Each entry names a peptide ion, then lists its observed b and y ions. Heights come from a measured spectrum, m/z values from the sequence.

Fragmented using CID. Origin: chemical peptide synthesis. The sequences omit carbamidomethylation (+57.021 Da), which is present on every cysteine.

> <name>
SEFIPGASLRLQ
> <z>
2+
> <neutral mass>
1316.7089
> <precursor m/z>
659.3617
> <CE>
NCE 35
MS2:
841.489 1.00 "y8"
364.150 0.38 "b3"
477.234 0.33 "b4"
421.248 0.07 "y8^2"
477.790 0.07 "y9^2"
217.082 0.06 "b2"
616.378 0.05 "y5"
529.346 0.03 "y4"
551.324 0.03 "y10^2"
586.327 0.03 "b11^2"
702.346 0.03 "b7"
416.262 0.02 "y3"
574.287 0.02 "b5"
744.436 0.02 "y7"
954.573 0.02 "y9"
1058.563 0.02 "b10"
1171.647 0.02 "b11"
631.309 0.01 "b6"
789.378 0.01 "b8"
902.462 0.01 "b9"
1101.641 0.01 "y10"

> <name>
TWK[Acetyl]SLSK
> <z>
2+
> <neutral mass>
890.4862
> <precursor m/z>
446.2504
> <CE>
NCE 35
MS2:
604.366 1.00 "y5"
288.134 0.38 "b2"
434.261 0.15 "y4"
395.727 0.09 "y6^2"
234.145 0.04 "y2"
458.240 0.04 "b3"
147.113 0.02 "y1"
745.388 0.02 "b6"
790.446 0.02 "y6"

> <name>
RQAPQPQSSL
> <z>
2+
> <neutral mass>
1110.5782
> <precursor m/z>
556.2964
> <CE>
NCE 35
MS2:
581.315 1.00 "b5"
531.277 0.91 "y5"
490.749 0.58 "b9^2"
356.204 0.21 "b3"
756.389 0.21 "y7"
806.427 0.15 "b7"
893.459 0.08 "b8"
447.233 0.07 "b8^2"
306.166 0.05 "y3"
219.134 0.04 "y2"
827.426 0.04 "y8"
285.167 0.03 "b2"
403.717 0.03 "b7^2"
678.368 0.01 "b6"

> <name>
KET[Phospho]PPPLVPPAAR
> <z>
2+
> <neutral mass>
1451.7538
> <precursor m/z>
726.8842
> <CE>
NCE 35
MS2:
1014.609 1.00 "y10"
511.299 0.36 "y5"
507.808 0.28 "y10^2"
459.282 0.13 "y9^2"
942.470 0.13 "b8"
439.159 0.12 "b3"
633.264 0.09 "b5"
820.504 0.08 "y8"
917.557 0.06 "y9"
662.837 0.05 "y12^2"
610.367 0.04 "y6"
258.145 0.03 "b2"
305.687 0.03 "y6^2"
410.756 0.03 "y8^2"
568.791 0.03 "b10^2"
598.315 0.02 "y11^2"
843.401 0.02 "b7"
414.246 0.01 "y4"
422.204 0.01 "b7^2"
536.212 0.01 "b4"
1278.649 0.01 "b12"